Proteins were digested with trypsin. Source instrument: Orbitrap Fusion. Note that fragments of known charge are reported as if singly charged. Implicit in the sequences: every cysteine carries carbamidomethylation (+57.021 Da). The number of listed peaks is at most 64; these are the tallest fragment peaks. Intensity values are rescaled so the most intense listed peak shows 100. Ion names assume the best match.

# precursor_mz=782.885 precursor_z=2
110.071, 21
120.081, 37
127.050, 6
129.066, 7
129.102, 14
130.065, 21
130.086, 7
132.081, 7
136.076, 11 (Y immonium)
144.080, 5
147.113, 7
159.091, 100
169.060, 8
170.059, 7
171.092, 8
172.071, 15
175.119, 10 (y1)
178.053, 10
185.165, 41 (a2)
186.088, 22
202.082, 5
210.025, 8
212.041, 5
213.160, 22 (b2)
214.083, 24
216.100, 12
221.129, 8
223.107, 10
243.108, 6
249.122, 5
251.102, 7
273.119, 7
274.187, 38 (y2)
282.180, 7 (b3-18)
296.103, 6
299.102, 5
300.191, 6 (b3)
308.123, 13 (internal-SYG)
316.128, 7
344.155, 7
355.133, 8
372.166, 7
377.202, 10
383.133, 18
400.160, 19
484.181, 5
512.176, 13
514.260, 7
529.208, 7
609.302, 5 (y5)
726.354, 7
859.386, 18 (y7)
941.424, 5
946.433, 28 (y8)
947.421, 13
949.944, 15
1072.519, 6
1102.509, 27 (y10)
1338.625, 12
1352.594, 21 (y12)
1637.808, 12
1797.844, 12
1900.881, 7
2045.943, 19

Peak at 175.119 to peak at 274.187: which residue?
The gap equals 99.068 and corresponds to valine (V), which has a residue mass of 99.068.

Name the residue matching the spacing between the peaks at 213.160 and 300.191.
The observed gap, 87.031, agrees with the residue mass of serine (S), 87.032.

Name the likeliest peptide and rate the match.
VISYGVSSYGYDVR
Reliability: high

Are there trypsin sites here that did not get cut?
Missed sites: 0.

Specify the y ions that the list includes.
y1, y2, y5, y7, y8, y10 and y12.